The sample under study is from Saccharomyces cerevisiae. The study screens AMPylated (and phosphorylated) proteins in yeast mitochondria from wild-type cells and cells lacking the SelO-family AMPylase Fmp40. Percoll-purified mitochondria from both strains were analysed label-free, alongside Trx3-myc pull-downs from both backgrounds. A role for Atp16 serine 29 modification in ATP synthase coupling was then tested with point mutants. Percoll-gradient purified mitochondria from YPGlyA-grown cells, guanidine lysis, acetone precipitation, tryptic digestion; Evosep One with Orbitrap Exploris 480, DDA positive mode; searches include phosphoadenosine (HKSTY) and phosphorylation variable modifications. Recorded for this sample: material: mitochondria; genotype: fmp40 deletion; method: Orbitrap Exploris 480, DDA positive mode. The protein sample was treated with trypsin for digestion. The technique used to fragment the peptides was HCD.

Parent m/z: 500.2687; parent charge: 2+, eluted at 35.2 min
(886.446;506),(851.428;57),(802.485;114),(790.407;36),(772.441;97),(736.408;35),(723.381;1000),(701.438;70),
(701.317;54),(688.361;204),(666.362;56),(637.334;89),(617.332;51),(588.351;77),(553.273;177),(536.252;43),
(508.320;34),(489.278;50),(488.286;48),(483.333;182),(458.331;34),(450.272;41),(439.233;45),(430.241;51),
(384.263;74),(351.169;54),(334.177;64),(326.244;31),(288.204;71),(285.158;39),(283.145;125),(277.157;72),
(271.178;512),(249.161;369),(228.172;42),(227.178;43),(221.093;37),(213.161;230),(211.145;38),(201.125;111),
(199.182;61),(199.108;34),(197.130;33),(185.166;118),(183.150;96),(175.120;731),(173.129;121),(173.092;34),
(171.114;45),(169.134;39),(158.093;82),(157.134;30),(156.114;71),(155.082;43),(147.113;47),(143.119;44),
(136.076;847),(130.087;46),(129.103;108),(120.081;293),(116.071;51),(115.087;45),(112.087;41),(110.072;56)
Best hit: IYGINYTR, confident, 99%
Mods: none | Molecular formula: C46H70N12O13 | Calculated mass: 998.5185 Da | Mass error: +4.3 ppm | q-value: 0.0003 | Order not fixed by the main ion series: Y6-T7
Matched peaks: 723.381 [y6] | 136.076 [imm(Y)] | 175.120 [y1] | 886.446 [y7] | 249.161 [a2] | 553.273 [y4] | 158.093 [y1-17] | 277.157 [b2] | 334.177 [b3] | 666.362 [y5] | 171.114 [int(GI)] | 439.233 [y3] | 143.119 [int(GI-28)] | 536.252 [y4-17] | 112.087 [imm(R-17)] | 285.158 [int(GIN)] | 221.093 [int(YG)]
Probably mixed in: VPTLVINSR/2 at m/z 499.81, with 197.130 [b2] | 489.278 [y4] | 588.351 [y5] | 701.438 [y6] | 802.485 [y7]